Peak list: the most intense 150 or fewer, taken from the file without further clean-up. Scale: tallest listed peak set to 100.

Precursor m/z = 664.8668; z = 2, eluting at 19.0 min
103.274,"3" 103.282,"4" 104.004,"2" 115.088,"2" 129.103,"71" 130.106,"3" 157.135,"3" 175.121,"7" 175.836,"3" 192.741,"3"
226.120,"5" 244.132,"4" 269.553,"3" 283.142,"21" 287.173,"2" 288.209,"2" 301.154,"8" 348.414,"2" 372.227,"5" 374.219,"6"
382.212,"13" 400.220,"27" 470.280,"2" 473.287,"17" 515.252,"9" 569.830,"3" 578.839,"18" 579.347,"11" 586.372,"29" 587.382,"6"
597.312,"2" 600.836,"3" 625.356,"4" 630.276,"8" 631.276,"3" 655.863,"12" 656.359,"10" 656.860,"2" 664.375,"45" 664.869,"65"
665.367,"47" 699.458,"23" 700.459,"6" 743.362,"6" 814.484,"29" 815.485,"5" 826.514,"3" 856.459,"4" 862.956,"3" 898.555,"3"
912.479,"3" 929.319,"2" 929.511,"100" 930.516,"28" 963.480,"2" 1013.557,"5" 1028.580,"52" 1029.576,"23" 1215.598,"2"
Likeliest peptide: GDKVDDIIVQAR - 0.99
Mods: none
Molecular formula: C56H97N17O20
Mass error: +7.1 ppm
Explained intensity: 75%
Protein match: Uncharacterized protein (C3Y92_08905, A0A4P6HJQ1)
Position in protein: 140-151
Observed mass: 1327.719 Da
Order not fixed by the main ion series: G1-D2, Q10-A11
Identified fragments: 175.121 is y1, 244.132 is internal DK, 283.142 is b3-H2O, 301.154 is b3, 372.227 is a4, 374.219 is y3, 382.212 is b4-H2O, 400.220 is b4, 473.287 is y4, 515.252 is b5, 569.830 is y10-H2O++, 578.839 is y10++, 586.372 is y5, 630.276 is b6, 631.276 is b6 iso1, 655.863 is precursor-H2O++, 656.359 is precursor-H2O++ iso1, 656.860 is precursor-H2O++ iso2, 664.869 is precursor++, 665.367 is precursor++ iso1, 699.458 is y6, 700.459 is y6 iso1, 743.362 is b7, 814.484 is y7, 815.485 is y7 iso1, 856.459 is b8, 912.479 is y8-NH3, 929.511 is y8, 930.516 is y8 iso1, 1028.580 is y9, 1029.576 is y9 iso1

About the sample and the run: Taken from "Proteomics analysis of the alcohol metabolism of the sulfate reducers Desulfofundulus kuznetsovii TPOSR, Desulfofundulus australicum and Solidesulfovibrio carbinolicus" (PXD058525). Label-free proteomics of sulfate-reducing bacteria grown on different alcohols as electron donors, with lactate as a non-alcohol control, to identify the alcohol dehydrogenases and aldehyde oxidoreductases used. Desulfofundulus kuznetsovii TPOSR was grown on methanol, ethanol, propanediols, butanol, pentanol and heptanol, with and without cobalt and vitamin B12. Desulfofundulus australicum and Solidesulfovibrio carbinolicus were grown on methanol, ethanol and lactate, in biological triplicates. Digestion of the proteins employed trypsin. Spectra from Orbitrap Exploris 480, fragmentation method HCD.